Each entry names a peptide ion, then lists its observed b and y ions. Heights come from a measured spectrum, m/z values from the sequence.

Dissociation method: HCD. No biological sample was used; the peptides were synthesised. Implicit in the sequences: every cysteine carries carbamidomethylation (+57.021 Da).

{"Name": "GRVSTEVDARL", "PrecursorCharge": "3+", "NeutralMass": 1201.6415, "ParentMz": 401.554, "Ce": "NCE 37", "peak_list": [[132.1019,130,"y1"],[214.1299,240,"b2"],[288.2030,130,"y2"],[313.1983,110,"b3"],[359.2401,900,"y3"],[400.2303,120,"b4"],[474.2671,1000,"y4"],[501.2780,270,"b5"],[573.3355,370,"y5"],[630.3206,620,"b6"],[702.3781,50,"y6"]]}

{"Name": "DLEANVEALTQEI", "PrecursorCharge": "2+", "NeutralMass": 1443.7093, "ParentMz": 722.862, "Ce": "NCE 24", "peak_list": [[132.1019,408,"y1"],[229.1183,737,"b2"],[261.1445,460,"y2"],[358.1609,645,"b3"],[389.2031,579,"y3"],[429.1980,316,"b4"],[490.2508,737,"y4"],[603.3348,329,"y5"],[642.3093,1000,"b6"],[674.3719,276,"y6"],[771.3519,395,"b7"],[803.4146,474,"y7"],[842.3890,631,"b8"],[902.4829,158,"y8"],[955.4731,737,"b9"],[1016.5259,53,"y9"],[1056.5208,342,"b10"],[1087.5630,53,"y10"],[1184.5793,92,"b11"],[1313.6219,118,"b12"]]}

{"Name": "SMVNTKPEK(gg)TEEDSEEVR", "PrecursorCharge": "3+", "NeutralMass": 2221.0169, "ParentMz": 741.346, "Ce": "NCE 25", "peak_list": [[175.1190,30,"y1"],[219.0798,460,"b2"],[274.1874,70,"y2"],[318.1482,100,"b3"],[403.2299,30,"y3"],[432.1911,40,"b4"],[532.2725,50,"y4"],[533.2388,60,"b5"],[547.2358,30,"y9++"],[565.2872,30,"b9++"],[615.8110,30,"b10++"],[619.3046,130,"y5"],[661.3338,30,"b6"],[668.3047,80,"y10++"],[680.3323,50,"b11++"],[732.8260,30,"y11++"],[734.3315,160,"y6"],[744.8536,60,"b12++"],[781.3525,290,"y12++"],[802.3671,40,"b13++"],[845.4000,200,"y13++"],[845.8831,140,"b14++"],[863.3741,260,"y7"],[887.4291,60,"b8"],[895.9238,270,"y14++"],[952.9453,940,"y15++"],[974.9257,30,"b16++"],[992.4167,170,"y8"],[1002.4794,1000,"y16++"],[1093.4644,120,"y9"],[1129.5670,20,"b9"],[1230.6147,20,"b10"],[1561.6976,70,"y12"]]}

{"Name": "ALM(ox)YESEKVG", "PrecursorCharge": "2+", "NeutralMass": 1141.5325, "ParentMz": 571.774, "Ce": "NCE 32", "peak_list": [[175.1077,380,"y2"],[185.1284,810,"b2"],[303.2027,470,"y3"],[332.1638,590,"b3"],[432.2453,170,"y4"],[479.7130,240,"y8++"],[495.2272,60,"b4"],[519.2773,500,"y5"],[624.2698,110,"b5"],[648.3199,480,"y6"],[711.3018,50,"b6"],[811.3832,1000,"y7"],[840.3444,70,"b7"],[958.4186,730,"y8"]]}

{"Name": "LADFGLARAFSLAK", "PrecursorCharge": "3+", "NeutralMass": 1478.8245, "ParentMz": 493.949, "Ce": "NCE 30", "peak_list": [[147.1128,140,"y1"],[185.1284,150,"b2"],[218.1499,110,"y2"],[300.1554,60,"b3"],[331.2340,20,"y3"],[418.2660,30,"y4"],[488.8005,20,"y9++"],[504.2453,10,"b5"],[517.3113,170,"y10++"],[565.3344,10,"y5"],[575.3062,10,"b11++"],[590.8455,370,"y11++"],[648.3589,1000,"y12++"],[683.8775,850,"y13++"],[863.5098,30,"y8"],[1033.6152,30,"y10"],[1149.6051,100,"b11"]]}

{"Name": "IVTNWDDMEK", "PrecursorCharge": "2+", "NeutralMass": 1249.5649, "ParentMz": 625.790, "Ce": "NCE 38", "peak_list": [[147.1128,590,"y1"],[213.1598,950,"b2"],[276.1554,460,"y2"],[314.2074,80,"b3"],[407.1959,840,"y3"],[522.2228,1000,"y4"],[637.2498,960,"y5"],[823.3291,890,"y6"],[937.3720,390,"y7"],[1038.4197,910,"y8"],[1137.4882,130,"y9"]]}

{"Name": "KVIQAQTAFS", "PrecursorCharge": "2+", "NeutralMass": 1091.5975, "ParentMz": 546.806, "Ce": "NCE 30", "peak_list": [[106.0499,150,"y1"],[228.1707,20,"b2"],[253.1183,690,"y2"],[334.7081,40,"b6++"],[341.2547,90,"b3"],[385.2320,200,"b7++"],[420.7505,80,"b8++"],[469.3133,80,"b4"],[494.2847,20,"b9++"],[540.3504,70,"b5"],[668.4090,140,"b6"],[769.4567,220,"b7"],[840.4938,1000,"b8"],[987.5622,90,"b9"]]}

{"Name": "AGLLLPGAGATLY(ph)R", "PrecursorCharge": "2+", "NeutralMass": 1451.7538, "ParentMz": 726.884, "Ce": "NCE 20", "peak_list": [[242.1499,40,"b3"],[355.2340,230,"b4"],[468.3181,500,"b5"],[493.2288,120,"y9++"],[549.7708,80,"y10++"],[565.3708,20,"b6"],[606.3129,20,"y11++"],[693.4294,30,"b8"],[760.3389,50,"y6"],[831.3760,10,"y7"],[888.3975,30,"y8"],[985.4503,1000,"y9"],[1098.5343,90,"y10"]]}